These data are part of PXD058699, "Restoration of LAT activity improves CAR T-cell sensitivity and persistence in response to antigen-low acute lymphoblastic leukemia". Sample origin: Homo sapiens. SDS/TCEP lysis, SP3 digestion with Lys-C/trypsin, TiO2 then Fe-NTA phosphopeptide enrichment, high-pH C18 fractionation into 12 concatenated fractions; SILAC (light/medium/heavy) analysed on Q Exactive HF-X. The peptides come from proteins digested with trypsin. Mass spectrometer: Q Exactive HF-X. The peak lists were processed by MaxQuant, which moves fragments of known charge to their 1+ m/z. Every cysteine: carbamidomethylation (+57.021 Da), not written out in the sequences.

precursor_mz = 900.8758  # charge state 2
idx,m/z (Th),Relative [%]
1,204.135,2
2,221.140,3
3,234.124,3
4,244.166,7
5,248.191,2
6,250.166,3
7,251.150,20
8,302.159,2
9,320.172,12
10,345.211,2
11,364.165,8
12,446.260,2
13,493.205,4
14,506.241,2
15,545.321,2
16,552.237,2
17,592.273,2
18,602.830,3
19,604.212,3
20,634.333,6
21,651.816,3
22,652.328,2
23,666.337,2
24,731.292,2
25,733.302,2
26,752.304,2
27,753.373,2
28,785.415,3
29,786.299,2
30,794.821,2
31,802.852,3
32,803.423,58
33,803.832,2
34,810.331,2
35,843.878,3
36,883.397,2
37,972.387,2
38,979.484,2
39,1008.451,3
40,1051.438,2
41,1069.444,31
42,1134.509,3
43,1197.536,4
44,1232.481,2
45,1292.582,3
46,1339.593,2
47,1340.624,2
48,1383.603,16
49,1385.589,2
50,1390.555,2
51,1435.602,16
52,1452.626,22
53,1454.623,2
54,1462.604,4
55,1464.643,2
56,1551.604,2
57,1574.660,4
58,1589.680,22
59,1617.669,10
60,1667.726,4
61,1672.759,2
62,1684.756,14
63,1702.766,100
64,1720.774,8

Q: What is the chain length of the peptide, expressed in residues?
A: Length: 15 residues.

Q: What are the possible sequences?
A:
* IHS[Phospho]GEKPYGCVECGK (99%)

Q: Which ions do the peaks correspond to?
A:
204.135,y2
364.165,y3
493.205,y4
592.273,y5
752.304,y6
972.387,y8
1069.444,y9
1197.536,y10
1383.603,y12
251.150,b2
604.212,b5
1051.438,y9-H2O
1452.626,y13-H3PO4
1589.680,y14-H3PO4
320.172,b3-H3PO4
506.241,b5-H3PO4
634.333,b6-H3PO4
1339.593,b12-H3PO4

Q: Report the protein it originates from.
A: Zinc finger protein 24 (ZNF24, P17028), residues 272 to 286.

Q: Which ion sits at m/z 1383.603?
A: You are looking at y12 at m/z 1383.603, which corresponds to the last 12 residues (GEKPYGCVECGK), charge 1+.